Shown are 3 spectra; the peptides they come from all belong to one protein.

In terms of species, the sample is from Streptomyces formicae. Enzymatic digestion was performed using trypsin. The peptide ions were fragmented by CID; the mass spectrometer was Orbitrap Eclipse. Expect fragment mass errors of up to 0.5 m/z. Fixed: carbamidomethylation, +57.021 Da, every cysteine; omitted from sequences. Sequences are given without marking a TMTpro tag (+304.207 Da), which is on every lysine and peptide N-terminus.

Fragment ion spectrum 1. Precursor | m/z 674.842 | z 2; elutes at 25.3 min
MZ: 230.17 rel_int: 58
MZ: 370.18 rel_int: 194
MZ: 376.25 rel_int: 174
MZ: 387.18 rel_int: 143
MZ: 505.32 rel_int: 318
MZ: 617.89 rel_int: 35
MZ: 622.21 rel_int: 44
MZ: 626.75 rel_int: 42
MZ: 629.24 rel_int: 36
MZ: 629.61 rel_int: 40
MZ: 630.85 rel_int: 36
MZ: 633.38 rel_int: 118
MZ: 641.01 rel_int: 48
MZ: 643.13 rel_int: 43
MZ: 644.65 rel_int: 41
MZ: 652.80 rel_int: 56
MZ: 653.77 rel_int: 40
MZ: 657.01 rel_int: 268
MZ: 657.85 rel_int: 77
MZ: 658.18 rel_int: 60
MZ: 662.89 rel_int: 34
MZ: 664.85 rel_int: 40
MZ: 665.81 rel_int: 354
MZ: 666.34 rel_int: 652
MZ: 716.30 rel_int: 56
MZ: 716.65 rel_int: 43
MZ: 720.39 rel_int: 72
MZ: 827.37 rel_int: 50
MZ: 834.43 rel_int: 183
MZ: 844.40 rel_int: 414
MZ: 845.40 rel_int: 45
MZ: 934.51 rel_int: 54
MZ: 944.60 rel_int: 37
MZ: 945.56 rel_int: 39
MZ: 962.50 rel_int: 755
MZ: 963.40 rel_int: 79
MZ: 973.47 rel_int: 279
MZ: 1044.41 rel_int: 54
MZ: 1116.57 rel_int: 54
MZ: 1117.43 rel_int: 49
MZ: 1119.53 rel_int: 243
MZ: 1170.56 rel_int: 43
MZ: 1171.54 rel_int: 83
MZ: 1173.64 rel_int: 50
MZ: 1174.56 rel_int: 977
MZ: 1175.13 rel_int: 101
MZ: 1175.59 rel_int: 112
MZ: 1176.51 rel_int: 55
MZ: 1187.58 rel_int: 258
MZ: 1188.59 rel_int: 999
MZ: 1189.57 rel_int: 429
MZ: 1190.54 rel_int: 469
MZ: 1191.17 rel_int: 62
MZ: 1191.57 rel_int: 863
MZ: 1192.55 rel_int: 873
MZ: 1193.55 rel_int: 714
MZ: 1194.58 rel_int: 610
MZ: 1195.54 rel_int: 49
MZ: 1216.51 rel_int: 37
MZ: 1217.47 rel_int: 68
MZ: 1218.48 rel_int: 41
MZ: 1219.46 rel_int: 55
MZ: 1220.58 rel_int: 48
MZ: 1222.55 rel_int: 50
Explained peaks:
387.18,y(3)
629.24,y(5)
716.30,y(6)
844.40,y(7)
973.47,y(8)
376.25,b(1)
505.32,b(2)
633.38,b(3)
720.39,b(4)
834.43,b(5)
962.50,b(6)
1174.56,b(8)
370.18,y(3)-NH3
827.37,y(7)-NH3
944.60,b(6)-H2O
945.56,b(6)-NH3
934.51,a(6)
665.81,p-H2O 2+
845.40,y(7) iso1
963.40,b(6) iso1
Top candidate: AEQSNQPDR
Certainty: secure, 99%

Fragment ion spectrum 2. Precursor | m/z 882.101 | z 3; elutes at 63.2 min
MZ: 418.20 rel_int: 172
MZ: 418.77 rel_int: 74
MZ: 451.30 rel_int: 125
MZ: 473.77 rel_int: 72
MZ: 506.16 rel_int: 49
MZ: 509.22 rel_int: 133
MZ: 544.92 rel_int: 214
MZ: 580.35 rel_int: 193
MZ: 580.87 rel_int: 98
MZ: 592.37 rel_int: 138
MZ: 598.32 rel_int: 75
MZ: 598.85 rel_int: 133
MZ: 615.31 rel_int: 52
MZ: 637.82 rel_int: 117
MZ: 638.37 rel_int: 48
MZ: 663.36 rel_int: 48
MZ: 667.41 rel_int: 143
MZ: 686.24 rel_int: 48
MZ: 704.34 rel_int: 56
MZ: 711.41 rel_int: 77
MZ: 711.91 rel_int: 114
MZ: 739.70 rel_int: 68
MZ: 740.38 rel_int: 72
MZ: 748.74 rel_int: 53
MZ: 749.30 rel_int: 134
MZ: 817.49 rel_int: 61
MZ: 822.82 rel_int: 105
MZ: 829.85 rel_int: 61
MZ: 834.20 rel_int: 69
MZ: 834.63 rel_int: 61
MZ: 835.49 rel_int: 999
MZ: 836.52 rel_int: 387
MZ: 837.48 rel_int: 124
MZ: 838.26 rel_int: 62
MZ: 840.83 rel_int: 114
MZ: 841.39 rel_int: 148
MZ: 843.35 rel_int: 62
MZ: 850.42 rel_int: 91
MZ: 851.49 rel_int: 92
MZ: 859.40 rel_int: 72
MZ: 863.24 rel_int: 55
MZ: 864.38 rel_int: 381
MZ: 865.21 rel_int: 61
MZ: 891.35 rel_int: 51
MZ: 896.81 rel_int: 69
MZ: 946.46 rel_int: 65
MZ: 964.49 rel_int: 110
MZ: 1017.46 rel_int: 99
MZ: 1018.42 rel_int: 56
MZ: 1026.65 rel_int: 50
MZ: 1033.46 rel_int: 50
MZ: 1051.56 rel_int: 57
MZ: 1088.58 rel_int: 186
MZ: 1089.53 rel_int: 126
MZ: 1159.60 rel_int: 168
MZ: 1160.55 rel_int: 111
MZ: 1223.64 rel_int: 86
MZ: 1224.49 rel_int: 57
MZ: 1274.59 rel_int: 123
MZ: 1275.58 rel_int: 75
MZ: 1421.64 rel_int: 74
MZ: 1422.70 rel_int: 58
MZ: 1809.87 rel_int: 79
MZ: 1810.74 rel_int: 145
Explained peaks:
451.30,y(1)
580.35,y(2)
667.41,y(3)
835.49,y(5)
418.20,y(5) 2+
964.49,y(6)
1051.56,y(7)
1223.64,y(9)
592.37,b(3)
946.46,b(6)
1017.46,b(7)
509.22,b(7) 2+
1088.58,b(8)
544.92,b(8) 2+
1159.60,b(9)
1274.59,b(10)
637.82,b(10) 2+
1421.64,b(11)
711.41,b(11) 2+
840.83,b(14) 2+ or y(14)-H2O 2+
836.52,y(5) iso1
1018.42,b(7) iso1
1089.53,b(8) iso1
1160.55,b(9) iso1
1224.49,y(9) iso1
1275.58,b(10) iso1
1422.70,b(11) iso1
Top candidate: GETPQEAAADFGDSEPASEK
Certainty: secure, 99%

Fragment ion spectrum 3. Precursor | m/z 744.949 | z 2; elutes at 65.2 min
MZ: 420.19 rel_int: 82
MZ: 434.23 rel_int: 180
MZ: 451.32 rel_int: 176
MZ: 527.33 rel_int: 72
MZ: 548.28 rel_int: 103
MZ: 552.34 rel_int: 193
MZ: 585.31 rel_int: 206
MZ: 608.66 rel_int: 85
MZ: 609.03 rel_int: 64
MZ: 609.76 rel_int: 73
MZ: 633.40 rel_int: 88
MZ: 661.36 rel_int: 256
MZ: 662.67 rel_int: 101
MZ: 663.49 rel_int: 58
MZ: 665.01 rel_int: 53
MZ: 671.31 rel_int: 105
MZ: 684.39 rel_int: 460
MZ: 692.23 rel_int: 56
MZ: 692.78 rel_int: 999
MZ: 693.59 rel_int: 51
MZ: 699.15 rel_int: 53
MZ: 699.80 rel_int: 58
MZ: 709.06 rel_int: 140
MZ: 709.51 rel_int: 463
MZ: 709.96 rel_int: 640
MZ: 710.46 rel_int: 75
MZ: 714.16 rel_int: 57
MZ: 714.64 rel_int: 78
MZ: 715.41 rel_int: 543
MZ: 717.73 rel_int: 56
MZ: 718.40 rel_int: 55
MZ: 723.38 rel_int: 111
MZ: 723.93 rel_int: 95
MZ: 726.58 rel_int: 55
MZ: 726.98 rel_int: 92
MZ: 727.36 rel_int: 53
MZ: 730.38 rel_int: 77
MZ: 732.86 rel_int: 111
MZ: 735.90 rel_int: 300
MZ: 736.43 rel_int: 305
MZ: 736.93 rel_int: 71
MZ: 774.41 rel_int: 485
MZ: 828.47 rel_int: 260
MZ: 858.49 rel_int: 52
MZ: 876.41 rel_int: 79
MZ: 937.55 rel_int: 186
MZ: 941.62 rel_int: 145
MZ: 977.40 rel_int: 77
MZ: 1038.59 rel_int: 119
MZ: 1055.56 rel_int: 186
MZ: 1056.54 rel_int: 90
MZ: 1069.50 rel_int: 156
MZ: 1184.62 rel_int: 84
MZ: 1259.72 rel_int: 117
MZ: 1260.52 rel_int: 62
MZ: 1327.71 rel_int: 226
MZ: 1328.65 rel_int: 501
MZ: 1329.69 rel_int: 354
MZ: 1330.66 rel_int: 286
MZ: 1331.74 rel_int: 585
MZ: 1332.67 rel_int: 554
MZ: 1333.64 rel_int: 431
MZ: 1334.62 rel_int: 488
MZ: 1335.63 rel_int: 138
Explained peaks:
451.32,y(1)
552.34,y(2)
715.41,y(3)
828.47,y(4)
941.62,y(5)
1055.56,y(6)
434.23,b(1)
548.28,b(2)
661.36,b(3)
774.41,b(4)
937.55,b(5)
1038.59,b(6)
633.40,a(3)
735.90,p-H2O 2+
1056.54,y(6) iso1
Top candidate: ENLIYTK
Certainty: secure, 99%

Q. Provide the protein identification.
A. NADH-quinone oxidoreductase subunit I (nuoI, A0A291QE48).

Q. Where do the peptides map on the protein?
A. AEQSNQPDR (2-10), ENLIYTK (160-166), GETPQEAAADFGDSEPASEK (214-233).

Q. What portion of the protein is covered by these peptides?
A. Of the 237 residues in the protein, the peptides cover 36, or 15%.